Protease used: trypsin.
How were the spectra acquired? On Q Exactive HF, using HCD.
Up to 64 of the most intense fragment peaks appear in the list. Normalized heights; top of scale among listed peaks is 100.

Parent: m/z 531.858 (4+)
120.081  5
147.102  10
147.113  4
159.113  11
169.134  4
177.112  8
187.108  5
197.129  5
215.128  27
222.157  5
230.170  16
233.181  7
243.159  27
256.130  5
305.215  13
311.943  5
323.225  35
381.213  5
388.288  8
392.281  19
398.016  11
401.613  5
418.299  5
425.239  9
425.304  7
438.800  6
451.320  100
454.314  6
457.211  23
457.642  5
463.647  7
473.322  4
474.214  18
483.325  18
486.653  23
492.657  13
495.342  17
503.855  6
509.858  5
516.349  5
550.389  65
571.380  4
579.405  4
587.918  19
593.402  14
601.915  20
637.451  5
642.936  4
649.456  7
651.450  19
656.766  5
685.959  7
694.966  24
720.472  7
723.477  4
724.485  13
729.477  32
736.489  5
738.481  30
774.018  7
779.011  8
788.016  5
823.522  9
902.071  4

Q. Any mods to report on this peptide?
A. Yes; a TMTpro tag on the N-terminus, a TMTpro tag on K2 and a TMTpro tag on K11.

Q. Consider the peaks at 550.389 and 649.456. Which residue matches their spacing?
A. Between the peaks lies a gap of 99.067, matching valine (V), for which the residue mass is 99.068.

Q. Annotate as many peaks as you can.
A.
159.11: VS-CO internal
169.13: PV-CO internal
187.11: VS internal
197.13: PV internal
305.22: cleaved tag
401.61: b5+++
438.80: b2-NH3++
451.32: y1
463.65: b7+++
492.66: b8+++
495.34: b3-NH3++
503.86: b3++
550.39: y2
593.40: b5-NH3++
601.92: b5++
642.94: b6-NH3++
649.46: y3
651.45: b6++
685.96: b7-H2O++
694.97: b7++
729.48: b8-H2O++
736.49: y4
738.48: b8++
779.01: b9-H2O++
788.02: b9++
823.52: y5

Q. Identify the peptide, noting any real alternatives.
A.
  (+304.21)-RK(+304.21)LPVVSSVVK(+304.21) (almost certain, 99%)

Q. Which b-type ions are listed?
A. b3, b5, b6, b7, b8 and b9.